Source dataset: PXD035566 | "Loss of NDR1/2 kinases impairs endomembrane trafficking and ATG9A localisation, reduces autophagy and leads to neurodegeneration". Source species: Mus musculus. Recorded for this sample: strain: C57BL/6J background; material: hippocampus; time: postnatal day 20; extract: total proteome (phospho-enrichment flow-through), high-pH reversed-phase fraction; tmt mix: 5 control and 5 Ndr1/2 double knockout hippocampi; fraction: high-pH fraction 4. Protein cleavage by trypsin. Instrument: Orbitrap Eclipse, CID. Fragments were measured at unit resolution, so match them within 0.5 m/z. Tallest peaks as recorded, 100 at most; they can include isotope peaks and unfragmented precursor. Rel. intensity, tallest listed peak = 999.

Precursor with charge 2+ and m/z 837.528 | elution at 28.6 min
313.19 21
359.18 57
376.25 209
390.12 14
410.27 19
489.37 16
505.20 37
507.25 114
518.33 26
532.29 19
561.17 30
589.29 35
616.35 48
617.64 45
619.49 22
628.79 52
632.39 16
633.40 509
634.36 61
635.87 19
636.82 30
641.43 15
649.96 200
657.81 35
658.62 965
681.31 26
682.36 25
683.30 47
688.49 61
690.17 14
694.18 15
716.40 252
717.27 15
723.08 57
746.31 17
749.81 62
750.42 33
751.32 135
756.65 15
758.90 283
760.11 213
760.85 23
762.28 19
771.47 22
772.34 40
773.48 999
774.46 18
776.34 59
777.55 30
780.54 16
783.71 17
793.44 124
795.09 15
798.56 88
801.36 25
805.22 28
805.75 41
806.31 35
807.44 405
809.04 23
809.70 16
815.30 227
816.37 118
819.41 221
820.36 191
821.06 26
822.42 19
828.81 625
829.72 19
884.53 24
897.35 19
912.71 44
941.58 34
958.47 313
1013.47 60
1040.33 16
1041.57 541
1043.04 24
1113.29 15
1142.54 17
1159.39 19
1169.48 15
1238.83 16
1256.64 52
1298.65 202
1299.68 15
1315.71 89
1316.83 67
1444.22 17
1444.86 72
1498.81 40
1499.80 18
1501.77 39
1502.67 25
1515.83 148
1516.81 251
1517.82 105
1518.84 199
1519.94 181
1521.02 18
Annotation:
m/z 376.25: y1+ +K[+229.1629]
m/z 532.29: y2+ +R
m/z 633.40: y3+ +T
m/z 958.47: y6+ +PVE
m/z 1315.71: y7+ +K[+229.1629]
m/z 658.62: y7++
m/z 716.40: b2+ +[+229.1629]-EK[+229.1629]
m/z 1041.57: b5+ +PVE
m/z 1298.65: b7+ +TR
m/z 616.35: y3-NH3+
m/z 941.58: y6-NH3+
m/z 688.49: a2+
m/z 884.53: a4+
m/z 828.81: precursor-H2O++
m/z 634.36: y3+ M+1
m/z 717.27: b2+ M+1
m/z 1299.68: b7+ M+1
m/z 1316.83: y7+ M+1
Candidate peptides:
1. [+229.1629]-EK[+229.1629]PVETRK[+229.1629], probability 95%
Modifications: a TMT 6/10/11-plex tag on the N-terminus, a TMT 6/10/11-plex tag on K2 and a TMT 6/10/11-plex tag on K8; Share of listed intensity explained: 40%; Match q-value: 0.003; Protein match: Tropomodulin-2 (Tmod2, Q9JKK7); Position in protein: 102-109; Taxon: Mus musculus; Neutral mass: 1673.041 Da